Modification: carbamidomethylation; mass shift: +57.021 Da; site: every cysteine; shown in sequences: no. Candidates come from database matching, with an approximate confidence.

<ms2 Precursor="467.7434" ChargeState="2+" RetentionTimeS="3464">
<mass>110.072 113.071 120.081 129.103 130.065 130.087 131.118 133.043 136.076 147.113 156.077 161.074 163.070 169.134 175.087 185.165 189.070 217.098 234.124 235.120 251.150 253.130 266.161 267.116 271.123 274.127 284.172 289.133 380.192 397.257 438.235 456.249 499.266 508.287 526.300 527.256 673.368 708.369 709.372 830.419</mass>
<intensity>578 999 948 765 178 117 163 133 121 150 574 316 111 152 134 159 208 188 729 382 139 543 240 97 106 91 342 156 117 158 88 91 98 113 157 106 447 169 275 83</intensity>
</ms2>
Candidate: NFFEIHK - 0.99
Modifications: none
Chemical formula: C45H63N11O11
Precursor mass error: +1.5 ppm
Explained intensity: 45%
Order taken from the database: N1-F2
Matched peaks: 110.072 immonium H, 120.081 immonium F, 129.103 y1-H2O, 130.087 y1-NH3, 147.113 y1, 234.124 a2, 266.161 y2-H2O, 284.172 y2, 380.192 internal EIH, 397.257 y3, 508.287 y4-H2O, 526.300 y4, 673.368 y5

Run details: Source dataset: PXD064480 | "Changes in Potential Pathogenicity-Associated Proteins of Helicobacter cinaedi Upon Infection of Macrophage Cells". The sample was prepared from Helicobacter cinaedi CCUG 18818 = ATCC BAA-847. The sample: strain: ATCC BAA-847. Protein digestion was performed with trypsin. Measured on Q Exactive HF.